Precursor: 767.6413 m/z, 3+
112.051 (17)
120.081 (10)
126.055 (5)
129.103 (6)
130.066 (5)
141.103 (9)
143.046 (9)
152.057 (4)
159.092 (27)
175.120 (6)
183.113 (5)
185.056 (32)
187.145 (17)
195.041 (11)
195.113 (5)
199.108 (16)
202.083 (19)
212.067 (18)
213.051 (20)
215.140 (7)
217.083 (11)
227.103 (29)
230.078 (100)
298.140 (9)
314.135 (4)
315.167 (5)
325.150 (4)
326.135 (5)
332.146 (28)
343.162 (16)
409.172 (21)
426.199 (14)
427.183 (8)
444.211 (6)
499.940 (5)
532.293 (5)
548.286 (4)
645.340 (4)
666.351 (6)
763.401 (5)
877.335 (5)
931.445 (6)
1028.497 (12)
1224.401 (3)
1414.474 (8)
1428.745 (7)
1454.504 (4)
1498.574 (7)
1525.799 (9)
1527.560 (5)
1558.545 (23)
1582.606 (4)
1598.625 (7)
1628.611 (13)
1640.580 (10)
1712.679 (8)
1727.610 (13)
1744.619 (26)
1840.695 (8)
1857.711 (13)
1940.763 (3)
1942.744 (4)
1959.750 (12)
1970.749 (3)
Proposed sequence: DNLTLWTSEQEQDNQEPES with a calcium ion in place of two protons (+37.947 Da) (unlocalised)
Confidence: 0.90
Measured neutral mass: 2299.902 Da
Fragment ions:
* 332.146 = y3
* 1558.545 = y13
* 1744.619 = y14
* 1857.711 = y15
* 230.078 = b2
* 343.162 = b3
* 444.211 = b4
* 931.445 = b8
* 1598.625 = b13
* 1712.679 = b14
* 217.083 = y2-18
* 314.135 = y3-18
* 1224.401 = y10-17
* 1727.610 = y14-17
* 1940.763 = y16-18
* 212.067 = b2-18
* 213.051 = b2-17
* 325.150 = b3-18
* 326.135 = b3-17
* 426.199 = b4-18
* 427.183 = b4-17
* 202.083 = a2
* 315.167 = a3
* 187.145 = int(LT-28)
* 199.108 = int(EP-28)
* 215.140 = int(LT)
* 227.103 = int(EP)
* 159.092 = W immonium

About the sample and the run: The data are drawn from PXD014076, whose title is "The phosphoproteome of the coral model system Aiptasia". Sample source (organism): Exaiptasia diaphana. Sample conditions: material: whole anemones; extract: TiO2 phosphopeptide enrichment after high pH fractionation. Protease: trypsin. The peak lists were processed by MaxQuant, which moves fragments of known charge to their 1+ m/z.